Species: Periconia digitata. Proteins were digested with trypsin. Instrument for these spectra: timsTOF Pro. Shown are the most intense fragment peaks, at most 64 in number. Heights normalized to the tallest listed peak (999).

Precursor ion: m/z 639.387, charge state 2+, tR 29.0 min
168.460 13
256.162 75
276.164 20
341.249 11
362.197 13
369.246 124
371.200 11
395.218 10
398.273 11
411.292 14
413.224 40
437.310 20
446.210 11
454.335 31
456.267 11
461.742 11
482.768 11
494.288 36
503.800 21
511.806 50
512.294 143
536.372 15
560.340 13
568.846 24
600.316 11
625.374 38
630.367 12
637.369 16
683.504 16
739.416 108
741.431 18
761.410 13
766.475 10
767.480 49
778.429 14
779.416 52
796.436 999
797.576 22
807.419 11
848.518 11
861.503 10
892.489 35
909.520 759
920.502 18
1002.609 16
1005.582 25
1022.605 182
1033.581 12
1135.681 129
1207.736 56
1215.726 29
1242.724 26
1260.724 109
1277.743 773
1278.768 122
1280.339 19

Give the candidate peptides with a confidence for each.
  AALLIGNLVHTR 99%

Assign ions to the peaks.
y7 (796.44), y8 (909.52), y9 (1022.61), y4 (512.29), y10 (1135.68), b4 (369.25), y6 (739.42), b3 (256.16), y7-17 (779.42), y9^2 (511.81), y3 (413.22), y5 (625.37), y4-18 (494.29), y8-17 (892.49), y9-17 (1005.58), y2 (276.16), b10 (1002.61), y7-18 (778.43), internal-ALLI (411.29), b9-17 (848.52), b8 (766.48), y3-18 (395.22)